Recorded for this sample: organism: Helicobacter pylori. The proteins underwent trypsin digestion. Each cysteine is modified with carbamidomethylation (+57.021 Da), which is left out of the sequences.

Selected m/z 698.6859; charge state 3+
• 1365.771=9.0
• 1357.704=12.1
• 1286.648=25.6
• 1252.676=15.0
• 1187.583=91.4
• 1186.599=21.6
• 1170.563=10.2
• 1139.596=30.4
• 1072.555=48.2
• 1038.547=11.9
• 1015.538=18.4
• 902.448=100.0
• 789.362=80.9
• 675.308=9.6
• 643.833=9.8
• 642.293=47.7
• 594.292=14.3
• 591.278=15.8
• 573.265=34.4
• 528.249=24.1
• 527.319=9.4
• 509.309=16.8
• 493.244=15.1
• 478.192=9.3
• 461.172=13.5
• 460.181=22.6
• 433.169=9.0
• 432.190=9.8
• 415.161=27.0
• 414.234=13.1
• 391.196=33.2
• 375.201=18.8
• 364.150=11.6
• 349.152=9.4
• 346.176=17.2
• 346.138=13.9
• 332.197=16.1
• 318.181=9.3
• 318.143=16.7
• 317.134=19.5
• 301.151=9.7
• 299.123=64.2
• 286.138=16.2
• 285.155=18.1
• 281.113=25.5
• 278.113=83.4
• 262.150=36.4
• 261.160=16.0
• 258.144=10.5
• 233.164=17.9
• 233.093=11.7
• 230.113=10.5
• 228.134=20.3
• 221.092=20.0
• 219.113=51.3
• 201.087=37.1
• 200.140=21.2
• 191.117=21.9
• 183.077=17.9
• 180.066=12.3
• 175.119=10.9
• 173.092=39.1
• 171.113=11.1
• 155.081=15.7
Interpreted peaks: {"175.119": "y1", "262.150": "y2", "391.196": "y3", "528.249": "y4", "642.293": "y5", "789.362": "y6", "902.448": "y7", "1015.538": "y8", "1072.555": "y9", "1186.599": "y10", "201.087": "b2", "364.150": "b3", "478.192": "b4", "591.278": "b5", "183.077": "b2-18", "346.138": "b3-18", "460.181": "b4-18", "461.172": "b4-17", "573.265": "b5-18", "173.092": "a2", "171.113": "int. AV", "191.117": "int. FA-28", "200.140": "int. NL-28", "219.113": "int. FA", "228.134": "int. NL", "233.164": "int. LF-28", "261.160": "int. LF", "278.113": "int. YN", "285.155": "int. AVN", "318.181": "int. FAV", "332.197": "int. LFA", "349.152": "int. AYN", "375.201": "int. NLF"}
Suggested sequence: EAYNLFAVNGILFNHESR
Confidence: near certain
Modifications: none | Chemical formula: C95H140N26O28 | Calculated mass: 2093.0330 Da | Mass error: +1.4 ppm | Bond coverage: 14 of 17 | Taxon: Helicobacter pylori | Observed mass: 2093.036 Da